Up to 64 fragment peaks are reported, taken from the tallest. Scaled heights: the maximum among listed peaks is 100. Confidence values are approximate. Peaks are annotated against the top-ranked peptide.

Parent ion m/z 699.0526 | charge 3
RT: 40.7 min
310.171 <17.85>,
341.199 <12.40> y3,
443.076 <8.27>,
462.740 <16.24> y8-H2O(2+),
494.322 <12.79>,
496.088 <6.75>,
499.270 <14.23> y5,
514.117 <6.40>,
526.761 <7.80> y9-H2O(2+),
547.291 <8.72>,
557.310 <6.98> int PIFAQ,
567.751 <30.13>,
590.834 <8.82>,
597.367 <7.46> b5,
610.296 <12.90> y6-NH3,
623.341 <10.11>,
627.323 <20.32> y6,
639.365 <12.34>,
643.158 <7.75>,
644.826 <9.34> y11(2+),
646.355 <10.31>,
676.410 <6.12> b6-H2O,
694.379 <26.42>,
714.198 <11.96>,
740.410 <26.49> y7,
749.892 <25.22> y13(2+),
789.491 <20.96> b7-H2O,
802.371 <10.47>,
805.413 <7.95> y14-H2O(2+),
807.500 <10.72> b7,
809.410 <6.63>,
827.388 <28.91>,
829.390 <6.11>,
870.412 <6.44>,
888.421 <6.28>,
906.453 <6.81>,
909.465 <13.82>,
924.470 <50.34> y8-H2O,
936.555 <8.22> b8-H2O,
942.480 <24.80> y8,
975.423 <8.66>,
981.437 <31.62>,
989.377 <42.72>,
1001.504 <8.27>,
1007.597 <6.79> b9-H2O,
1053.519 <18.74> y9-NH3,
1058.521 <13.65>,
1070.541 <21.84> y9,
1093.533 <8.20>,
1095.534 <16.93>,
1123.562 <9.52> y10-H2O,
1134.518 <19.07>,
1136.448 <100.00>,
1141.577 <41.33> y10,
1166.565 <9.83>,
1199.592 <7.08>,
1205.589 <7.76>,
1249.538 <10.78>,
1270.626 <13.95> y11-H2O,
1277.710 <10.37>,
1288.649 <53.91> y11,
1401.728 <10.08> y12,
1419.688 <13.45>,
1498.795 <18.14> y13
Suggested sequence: QILIEPIFAQW[Oxidation]IQSAHGK (good)
Calculated monoisotopic mass: 2094.1262 Da | Matched intensity: 46% | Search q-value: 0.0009 | Measured neutral mass: 2094.136 Da

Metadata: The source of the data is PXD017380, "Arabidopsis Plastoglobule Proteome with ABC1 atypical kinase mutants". Derived from Arabidopsis thaliana. Recorded for this sample: strain: Col-0; time: 2.5 weeks growth; medium: soil, 16 hour photoperiod. Proteins were subjected to digestion with trypsin. The instrument in this experiment was Q Exactive.